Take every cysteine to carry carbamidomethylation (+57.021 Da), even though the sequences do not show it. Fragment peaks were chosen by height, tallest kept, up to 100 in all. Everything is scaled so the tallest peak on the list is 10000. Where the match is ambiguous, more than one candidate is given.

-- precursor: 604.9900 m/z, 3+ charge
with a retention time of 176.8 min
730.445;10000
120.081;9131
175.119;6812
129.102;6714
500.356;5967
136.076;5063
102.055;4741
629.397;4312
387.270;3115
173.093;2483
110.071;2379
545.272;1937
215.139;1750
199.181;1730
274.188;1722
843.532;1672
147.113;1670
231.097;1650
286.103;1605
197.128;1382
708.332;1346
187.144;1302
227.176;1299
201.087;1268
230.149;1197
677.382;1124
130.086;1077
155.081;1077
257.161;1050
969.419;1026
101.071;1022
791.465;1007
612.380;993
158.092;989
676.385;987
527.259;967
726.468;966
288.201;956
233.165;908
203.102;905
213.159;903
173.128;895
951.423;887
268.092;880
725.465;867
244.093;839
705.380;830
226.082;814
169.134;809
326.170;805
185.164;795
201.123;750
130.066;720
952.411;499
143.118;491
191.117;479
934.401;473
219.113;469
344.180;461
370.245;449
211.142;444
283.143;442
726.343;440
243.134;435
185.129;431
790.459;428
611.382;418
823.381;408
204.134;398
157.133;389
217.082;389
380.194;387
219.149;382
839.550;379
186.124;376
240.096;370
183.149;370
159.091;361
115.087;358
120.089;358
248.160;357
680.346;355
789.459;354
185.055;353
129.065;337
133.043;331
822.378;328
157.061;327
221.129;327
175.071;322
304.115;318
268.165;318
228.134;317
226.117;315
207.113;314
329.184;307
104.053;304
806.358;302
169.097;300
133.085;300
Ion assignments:
| m/z | ion |
|---|---|
| 175.119 | y1 +R |
| 274.188 | y2 +V |
| 387.270 | y3 +L |
| 500.356 | y4 +I |
| 629.397 | y5 +E |
| 730.445 | y6 +T |
| 843.532 | y7 +L |
| 726.343 | b6 |
| 969.419 | b8 +NE |
| 158.092 | y1-NH3 |
| 257.161 | y2-NH3 |
| 370.245 | y3-NH3 |
| 611.382 | y5-H2O |
| 612.380 | y5-NH3 |
| 545.272 | b5-H2O |
| 708.332 | b6-H2O |
| 822.378 | b7-H2O |
| 951.423 | b8-H2O |
| 952.411 | b8-NH3 |
| 102.055 | a1 |
| 185.164 | internal LV-CO |
| 187.144 | internal LT-CO |
| 197.128 | internal LT-H2O |
| 199.181 | internal IL-CO |
| 203.102 | internal TE-CO |
| 213.159 | internal LV |
| 215.139 | internal LT |
| 226.082 | internal NE-H2O |
| 227.176 | internal IL |
| 230.149 | internal TK |
| 231.097 | internal TE |
| 243.134 | internal EL |
| 244.093 | internal NE |
| 326.170 | internal ELT-H2O |
| 344.180 | internal ELT |
| 120.081 | immonium F |
| 136.076 | immonium Y |
| 823.381 | b7-H2O M+1 |
ID: EGTKFYNELTEILVR picked at isotope +1, good
PTMs: none
Intensity explained: 63%
Cleavages seen: 8 of 14
Precursor neutral mass: 1811.948 Da (M+1 peak)

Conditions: The sample comes from Homo sapiens. Enzymatic digestion was performed using trypsin. Peptides were fragmented with HCD.